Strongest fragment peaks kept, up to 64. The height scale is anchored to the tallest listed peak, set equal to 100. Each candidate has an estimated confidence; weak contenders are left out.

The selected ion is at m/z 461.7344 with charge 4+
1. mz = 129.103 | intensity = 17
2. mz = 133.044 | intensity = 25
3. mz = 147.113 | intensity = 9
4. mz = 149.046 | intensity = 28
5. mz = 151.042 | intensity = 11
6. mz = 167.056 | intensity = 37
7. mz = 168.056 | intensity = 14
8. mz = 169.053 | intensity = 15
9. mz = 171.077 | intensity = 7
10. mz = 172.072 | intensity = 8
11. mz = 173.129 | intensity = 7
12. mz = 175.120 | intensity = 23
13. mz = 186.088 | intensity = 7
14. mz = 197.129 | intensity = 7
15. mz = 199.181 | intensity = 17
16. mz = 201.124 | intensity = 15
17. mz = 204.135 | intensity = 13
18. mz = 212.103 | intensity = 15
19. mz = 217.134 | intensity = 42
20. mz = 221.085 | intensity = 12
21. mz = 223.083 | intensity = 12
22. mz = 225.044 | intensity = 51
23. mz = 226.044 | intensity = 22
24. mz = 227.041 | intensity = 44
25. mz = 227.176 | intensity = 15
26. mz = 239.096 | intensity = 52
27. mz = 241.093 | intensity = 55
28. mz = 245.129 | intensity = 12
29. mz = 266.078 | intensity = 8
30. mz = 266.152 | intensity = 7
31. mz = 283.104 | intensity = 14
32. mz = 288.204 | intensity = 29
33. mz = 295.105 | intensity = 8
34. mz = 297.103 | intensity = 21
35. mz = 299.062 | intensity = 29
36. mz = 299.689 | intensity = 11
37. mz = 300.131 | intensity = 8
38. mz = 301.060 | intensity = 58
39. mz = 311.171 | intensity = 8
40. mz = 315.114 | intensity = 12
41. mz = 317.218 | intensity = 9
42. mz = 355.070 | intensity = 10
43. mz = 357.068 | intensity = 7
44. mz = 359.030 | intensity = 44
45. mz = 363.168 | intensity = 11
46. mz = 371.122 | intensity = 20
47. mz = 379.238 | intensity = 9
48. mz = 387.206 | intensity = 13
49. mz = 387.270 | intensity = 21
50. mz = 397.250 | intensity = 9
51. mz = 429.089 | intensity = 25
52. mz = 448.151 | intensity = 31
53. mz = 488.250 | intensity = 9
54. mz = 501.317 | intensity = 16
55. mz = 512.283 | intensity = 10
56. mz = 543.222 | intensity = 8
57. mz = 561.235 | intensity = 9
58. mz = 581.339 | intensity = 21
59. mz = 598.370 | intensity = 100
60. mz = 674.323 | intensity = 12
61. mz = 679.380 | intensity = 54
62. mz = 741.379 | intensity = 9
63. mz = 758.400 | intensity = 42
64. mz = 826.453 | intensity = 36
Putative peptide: ILC(cam)TADINGQC(cam)PNVLR
ID confidence: 0.99
Formula: C76H130N24O25S2; Precursor neutral mass: 1842.908 Da; Order taken from the database: A5-D6, I7-Q10
Ion assignments: 598.370 -> y5, 758.400 -> y6, 448.151 -> int. C(cam)TAD, 288.204 -> y2, 133.044 -> C(cam) immonium, 175.120 -> y1, 581.339 -> y5-NH3, 387.270 -> y3, 199.181 -> a2, 501.317 -> y4, 227.176 -> b2, 387.206 -> b3, 674.323 -> b6, 299.689 -> y5 2+, 741.379 -> y6-NH3, 488.250 -> b4, 300.131 -> int. NGQ, 311.171 -> int. PNV

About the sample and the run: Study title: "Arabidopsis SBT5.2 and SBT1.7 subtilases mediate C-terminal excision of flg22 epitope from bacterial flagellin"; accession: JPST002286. Conditions of this sample: organism: Arabidopsis thaliana; strain: Columbia; material: submerged culture medium; genotype: wild type; medium: B5 liquid medium with 1% sucrose; extract: Lys-C/trypsin digest. Enzyme: trypsin. MS2 spectra: HCD, acquired on Q Exactive.